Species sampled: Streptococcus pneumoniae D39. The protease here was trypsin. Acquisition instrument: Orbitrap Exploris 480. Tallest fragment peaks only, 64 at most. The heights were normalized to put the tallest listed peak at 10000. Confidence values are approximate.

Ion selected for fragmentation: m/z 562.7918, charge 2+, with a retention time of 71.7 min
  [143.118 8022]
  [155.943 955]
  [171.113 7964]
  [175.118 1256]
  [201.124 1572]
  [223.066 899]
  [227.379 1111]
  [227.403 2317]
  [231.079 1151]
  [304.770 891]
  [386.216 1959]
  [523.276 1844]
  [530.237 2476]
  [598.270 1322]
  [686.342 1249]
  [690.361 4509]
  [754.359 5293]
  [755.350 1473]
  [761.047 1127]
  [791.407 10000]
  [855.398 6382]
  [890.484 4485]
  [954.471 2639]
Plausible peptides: {"AVVTGVEM(ox)FR": "almost certain"}
Molecular formula: C49H81N13O15S; Calculated mass: 1123.5696 Da; Precursor mass error: -0.5 ppm; Cleavages seen: 5 of 9; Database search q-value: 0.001; Source protein: Elongation factor Tu (tuf, Q04N79); Measured neutral mass: 1123.569 Da
Fragment ions: 143.118 a(2), 171.113 b(2), 175.118 y(1), 201.124 int(VT), 598.270 y(4), 754.359 y(6), 791.407 y(7)-CH4SO, 855.398 y(7), 954.471 y(8)